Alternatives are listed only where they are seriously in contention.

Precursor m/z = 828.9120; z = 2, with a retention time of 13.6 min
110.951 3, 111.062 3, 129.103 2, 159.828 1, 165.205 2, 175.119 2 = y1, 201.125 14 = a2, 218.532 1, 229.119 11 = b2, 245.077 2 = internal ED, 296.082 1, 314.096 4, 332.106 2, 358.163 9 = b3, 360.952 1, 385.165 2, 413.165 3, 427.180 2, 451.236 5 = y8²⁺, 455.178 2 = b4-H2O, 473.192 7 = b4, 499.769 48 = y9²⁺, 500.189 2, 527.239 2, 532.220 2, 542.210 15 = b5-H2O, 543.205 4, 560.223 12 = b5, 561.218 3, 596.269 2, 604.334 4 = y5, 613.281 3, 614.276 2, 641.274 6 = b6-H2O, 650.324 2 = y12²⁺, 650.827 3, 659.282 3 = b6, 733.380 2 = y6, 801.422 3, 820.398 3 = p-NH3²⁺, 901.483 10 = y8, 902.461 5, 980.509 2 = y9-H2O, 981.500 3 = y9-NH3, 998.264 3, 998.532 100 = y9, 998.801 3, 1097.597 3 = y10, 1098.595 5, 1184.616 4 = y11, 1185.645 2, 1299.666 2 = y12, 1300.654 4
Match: DLEDSVPPAEKETAR
Match confidence: 0.99
Mods: none
Theoretical neutral mass: 1655.8002 Da
Precursor mass error: +5.6 ppm
Cleavages seen: 9 of 14
Protein match: Citrate lyase beta subunit-like (DEACI_2824, A0A8S0XZ75)
Residues: 32-46
Protein's organism: Acididesulfobacillus acetoxydans
Neutral mass: 1655.809 Da
Order not shown by the fragments: D1-L2, P8-A9, K11-A14

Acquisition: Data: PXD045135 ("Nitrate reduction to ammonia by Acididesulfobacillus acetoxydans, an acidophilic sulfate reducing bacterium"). The origin of the sample is Acididesulfobacillus acetoxydans. Sample conditions: strain: DSM 29876; material: cells; medium: anoxic basal medium with glycerol and yeast extract; time: mid-exponential phase; treatment: sulfate as electron acceptor (20 mM sulfate). Peptides were produced with trypsin as the protease. Acquisition: HCD on Orbitrap Exploris 480.